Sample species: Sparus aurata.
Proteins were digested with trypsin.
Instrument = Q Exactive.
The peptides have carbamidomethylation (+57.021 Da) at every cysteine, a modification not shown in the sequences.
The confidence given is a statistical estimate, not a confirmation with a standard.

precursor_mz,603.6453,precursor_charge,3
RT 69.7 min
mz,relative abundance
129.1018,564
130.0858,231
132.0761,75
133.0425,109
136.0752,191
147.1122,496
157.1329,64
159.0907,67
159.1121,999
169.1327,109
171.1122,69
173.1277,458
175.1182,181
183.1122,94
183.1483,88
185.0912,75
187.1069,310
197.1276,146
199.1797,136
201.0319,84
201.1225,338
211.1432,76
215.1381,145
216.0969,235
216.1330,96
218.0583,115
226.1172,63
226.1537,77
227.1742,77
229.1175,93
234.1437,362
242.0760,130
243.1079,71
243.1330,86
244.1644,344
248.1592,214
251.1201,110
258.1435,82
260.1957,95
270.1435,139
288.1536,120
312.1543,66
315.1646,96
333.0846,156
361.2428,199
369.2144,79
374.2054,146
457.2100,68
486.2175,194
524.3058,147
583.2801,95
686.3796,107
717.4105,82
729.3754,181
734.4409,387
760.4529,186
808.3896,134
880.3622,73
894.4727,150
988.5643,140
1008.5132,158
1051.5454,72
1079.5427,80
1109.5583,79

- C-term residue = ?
  Residue: lysine (K).

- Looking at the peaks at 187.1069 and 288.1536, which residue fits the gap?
  A difference of 101.0467 is observed; it matches threonine (T), residue mass 101.0477.

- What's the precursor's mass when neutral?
  1807.914 Da, which is the difference m/z − 1.00728 multiplied by 3.

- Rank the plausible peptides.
  SVTVANQTNCPLYITK
How sure: confident
Close rivals: none close

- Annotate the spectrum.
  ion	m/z
y1-H2O	129.1018
y1-NH3	130.0858
imm(C(cam))	133.0425
imm(Y)	136.0752
y1	147.1122
a2	159.1121
b2	187.1069
y2	248.1592
b3-H2O	270.1435
b3	288.1536
y3	361.2428
b4-H2O	369.2144
internal PLY	374.2054
y4	524.3058
y6-NH3	717.4105
y6	734.4409
y7	894.4727
y8	1008.5132
y9	1109.5583

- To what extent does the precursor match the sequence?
  m/z (calc) = 603.6452; error = +0.1 ppm.

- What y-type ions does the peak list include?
  y1, y2, y3, y4, y6, y7, y8 and y9.

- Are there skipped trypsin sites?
  None.